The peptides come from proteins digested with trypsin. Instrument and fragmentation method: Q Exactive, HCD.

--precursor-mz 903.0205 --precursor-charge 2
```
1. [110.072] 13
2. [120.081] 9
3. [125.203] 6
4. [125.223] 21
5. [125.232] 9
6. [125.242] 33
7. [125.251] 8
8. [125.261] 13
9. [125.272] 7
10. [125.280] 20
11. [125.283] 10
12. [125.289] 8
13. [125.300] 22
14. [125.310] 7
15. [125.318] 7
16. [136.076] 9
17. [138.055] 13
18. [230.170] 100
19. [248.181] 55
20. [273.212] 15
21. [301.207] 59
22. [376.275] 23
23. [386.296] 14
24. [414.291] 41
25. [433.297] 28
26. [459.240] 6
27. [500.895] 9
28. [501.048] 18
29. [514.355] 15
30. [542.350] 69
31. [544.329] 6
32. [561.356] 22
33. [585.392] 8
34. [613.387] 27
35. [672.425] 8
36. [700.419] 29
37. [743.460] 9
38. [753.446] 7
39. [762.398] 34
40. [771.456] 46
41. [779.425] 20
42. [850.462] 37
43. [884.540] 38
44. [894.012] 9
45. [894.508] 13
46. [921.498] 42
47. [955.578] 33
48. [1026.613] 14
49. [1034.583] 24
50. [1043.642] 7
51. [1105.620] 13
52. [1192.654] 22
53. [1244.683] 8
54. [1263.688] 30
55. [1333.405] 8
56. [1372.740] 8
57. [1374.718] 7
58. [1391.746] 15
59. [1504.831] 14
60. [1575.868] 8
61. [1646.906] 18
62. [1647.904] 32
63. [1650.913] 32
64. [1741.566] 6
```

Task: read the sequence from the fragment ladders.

For the precursor at m/z 903.0205 in charge state 2+, the neutral mass is 1804.026 Da.

Here is the y series, read from the C-terminus and starting from water plus a proton (19.018):
y1 376.275: +357.257 = K(+229.16)
y2 433.297: +57.022 = G
y3 561.356: +128.059 = Q
y ion 779.425: +218.069 = a gap that fits A + M(+15.99), or M + S (order open)
y ion 850.462: +71.037 = A
y ion 921.498: +71.036 = A
y ion 1034.583: +113.085 = L/I
y ion 1105.620: +71.037 = A
y ion 1192.654: +87.034 = S
y ion 1263.688: +71.034 = A
y ion 1391.746: +128.058 = Q
y ion 1504.831: +113.085 = L/I
From the end of the y ladder to the whole peptide (MH+): 300.20 = A with the terminal +229.16

b ladder, read from the N-terminal end, beginning with a proton (1.007):
b1 301.207: +300.200 = A with the terminal +229.16
b2 414.291: +113.084 = L/I
b3 542.350: +128.059 = Q
b4 613.387: +71.037 = A
b5 700.419: +87.032 = S
b6 771.456: +71.037 = A
b7 884.540: +113.084 = L/I
b8 955.578: +71.038 = A
b9 1026.613: +71.035 = A
b ion 1244.683: +218.070 = a gap that fits A + M(+15.99), or M + S (order open)
b ion 1372.740: +128.057 = Q
Taking water and the last b ion from MH+ leaves 414.28 = a gap that fits G + K(+229.16) (order open)

Combined: [TMT6plex]-ALQASALAA<gap 218.070>QGK[TMT6plex]. These steps give only the mass of each gap. Read L as L or I.

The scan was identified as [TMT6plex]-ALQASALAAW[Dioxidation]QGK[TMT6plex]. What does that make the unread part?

The gap of 218.070 is W[Dioxidation], calculated 218.069.
The peptide's calculated mass is 1804.025 Da.

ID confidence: 0.90
Peak labels: 230.170 -> tag ion, 542.350 -> b3, 301.207 -> b1, 771.456 -> b6, 921.498 -> y6, 414.291 -> b2, 884.540 -> b7, 850.462 -> y5, 762.398 -> y4-NH3, 955.578 -> b8, 1263.688 -> y10, 700.419 -> b5, 433.297 -> y2, 613.387 -> b4, 1034.583 -> y7, 376.275 -> y1, 561.356 -> y3, 1192.654 -> y9, 779.425 -> y4, 514.355 -> a3, 273.212 -> a1, 1391.746 -> y11, 1026.613 -> b9, 1504.831 -> y12, 386.296 -> a2, 894.508 -> parent-NH3++, 1105.620 -> y8, 894.012 -> parent-H2O++, 743.460 -> a6, 1244.683 -> b10, 672.425 -> a5, 585.392 -> a4, 1372.740 -> b11, 753.446 -> b6-H2O, 1374.718 -> y11-NH3, 544.329 -> y3-NH3